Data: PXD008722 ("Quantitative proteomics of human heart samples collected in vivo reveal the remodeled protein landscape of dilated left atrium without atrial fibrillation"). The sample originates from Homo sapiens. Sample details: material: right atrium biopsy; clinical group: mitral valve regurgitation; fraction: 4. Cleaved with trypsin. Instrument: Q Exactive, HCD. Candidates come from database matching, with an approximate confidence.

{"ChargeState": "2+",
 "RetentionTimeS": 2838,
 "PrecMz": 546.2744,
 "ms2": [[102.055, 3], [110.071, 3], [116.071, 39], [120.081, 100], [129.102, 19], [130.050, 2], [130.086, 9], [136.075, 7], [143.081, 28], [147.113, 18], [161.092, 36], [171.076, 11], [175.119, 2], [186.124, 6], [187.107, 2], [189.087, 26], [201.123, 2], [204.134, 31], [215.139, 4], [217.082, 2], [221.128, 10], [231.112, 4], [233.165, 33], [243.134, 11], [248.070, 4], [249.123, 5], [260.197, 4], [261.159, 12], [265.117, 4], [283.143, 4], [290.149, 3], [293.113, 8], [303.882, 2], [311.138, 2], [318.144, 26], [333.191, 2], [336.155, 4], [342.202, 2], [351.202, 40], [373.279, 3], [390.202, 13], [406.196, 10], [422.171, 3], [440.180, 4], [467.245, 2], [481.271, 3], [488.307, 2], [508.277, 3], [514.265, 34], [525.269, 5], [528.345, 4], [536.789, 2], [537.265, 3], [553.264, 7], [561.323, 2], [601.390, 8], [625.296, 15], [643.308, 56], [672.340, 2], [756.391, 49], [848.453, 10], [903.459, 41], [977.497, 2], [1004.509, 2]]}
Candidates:
1. STFIEYFGK: very strong, 99%
PTMs: none
Precursor error: +0.7 ppm
Backbone bonds with an ion: 8 of 8
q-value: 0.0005
From protein: Methylmalonic aciduria type A protein, mitochondrial (MMAA, Q8IVH4)
Protein's organism: Homo sapiens
Stretches of unproven order: none
Explained peaks: 102.055 -> immonium E | 120.081 -> immonium F | 129.102 -> y1-H2O | 130.086 -> y1-NH3 | 136.075 -> immonium Y | 147.113 -> y1 | 161.092 -> a2 | 171.076 -> b2-H2O | 186.124 -> y2-H2O | 187.107 -> y2-NH3 | 189.087 -> b2 | 204.134 -> y2 | 215.139 -> internal IE-CO | 233.165 -> internal FI-CO | 243.134 -> internal IE | 249.123 -> y4-NH3²⁺ | 261.159 -> internal FI | 265.117 -> internal EY-CO | 283.143 -> internal YF-CO | 293.113 -> internal EY | 311.138 -> internal YF | 318.144 -> b3-H2O | 333.191 -> y3-H2O | 336.155 -> b3 | 351.202 -> y3 | 390.202 -> internal FIE | 406.196 -> internal IEY | 422.171 -> internal EYF-H2O | 440.180 -> internal EYF | 514.265 -> y4 | 537.265 -> precursor-H2O²⁺ | 553.264 -> internal FIEY | 625.296 -> y5-H2O | 643.308 -> y5 | 756.391 -> y6 | 903.459 -> y7 | 1004.509 -> y8